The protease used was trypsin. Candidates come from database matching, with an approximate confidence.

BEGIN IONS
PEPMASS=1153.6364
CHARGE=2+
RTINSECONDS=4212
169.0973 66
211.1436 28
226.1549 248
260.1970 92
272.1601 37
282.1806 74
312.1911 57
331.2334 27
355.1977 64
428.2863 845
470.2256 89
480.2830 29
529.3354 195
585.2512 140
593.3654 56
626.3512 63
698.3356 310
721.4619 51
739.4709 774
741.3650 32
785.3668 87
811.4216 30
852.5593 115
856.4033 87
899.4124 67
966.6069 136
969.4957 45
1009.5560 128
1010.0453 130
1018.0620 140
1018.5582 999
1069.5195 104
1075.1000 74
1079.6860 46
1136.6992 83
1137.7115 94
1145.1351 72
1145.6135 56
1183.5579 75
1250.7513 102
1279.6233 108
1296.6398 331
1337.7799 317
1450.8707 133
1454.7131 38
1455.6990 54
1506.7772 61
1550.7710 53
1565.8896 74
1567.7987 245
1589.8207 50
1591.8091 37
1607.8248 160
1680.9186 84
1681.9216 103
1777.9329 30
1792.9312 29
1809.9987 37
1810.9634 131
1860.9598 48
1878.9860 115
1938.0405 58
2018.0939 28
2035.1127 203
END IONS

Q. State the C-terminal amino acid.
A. Lysine, symbol K.

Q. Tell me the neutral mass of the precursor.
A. 2305.258 Da, obtained as 2 × (m/z − 1.00728).

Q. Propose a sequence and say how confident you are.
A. SAIPKEDDISNGLNLPLTPALK - 0.99

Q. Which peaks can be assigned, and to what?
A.
mz,ion
169.0973,internal PA
211.1436,internal IP
226.1549,internal PK
260.1970,y2
272.1601,b3
282.1806,internal AIP
312.1911,internal PLT
331.2334,y3
355.1977,internal PKE
428.2863,y4
470.2256,internal PKED
480.2830,b5-17
529.3354,y5
585.2512,internal PKEDD
593.3654,internal PLTPAL
626.3512,b6
698.3356,internal PKEDDI
721.4619,y7-18
739.4709,y7
852.5593,y8
856.4033,b8
966.6069,y9
969.4957,b9
1009.5560,y19-17^2
1018.0620,y19^2
1079.6860,y10
1136.6992,y11
1137.7115,y11 M+1
1145.1351,precursor-17^2
1250.7513,y12
1337.7799,y13
1450.8707,y14
1454.7131,b14
1550.7710,b15-17
1565.8896,y15
1567.7987,b15
1680.9186,y16
1681.9216,y16 M+1
1777.9329,b17
1792.9312,y17-17
1860.9598,b18-18
1878.9860,b18
1938.0405,y18
2018.0939,y19-17
2035.1127,y19

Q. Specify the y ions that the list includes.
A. y2, y3, y4, y5, y7, y8, y9, y10, y11, y12, y13, y14, y15, y16, y18 and y19.

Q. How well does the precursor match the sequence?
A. Calculated m/z 1153.6337 implies an error of +2.3 ppm.

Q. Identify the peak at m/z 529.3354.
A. Assignment for m/z 529.3354: y5, i.e. the last 5 residues (TPALK), charge 1+.

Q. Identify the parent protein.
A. Glutamate decarboxylase (SMACR_12755, A0A8S8ZNC3), residues 5 to 26.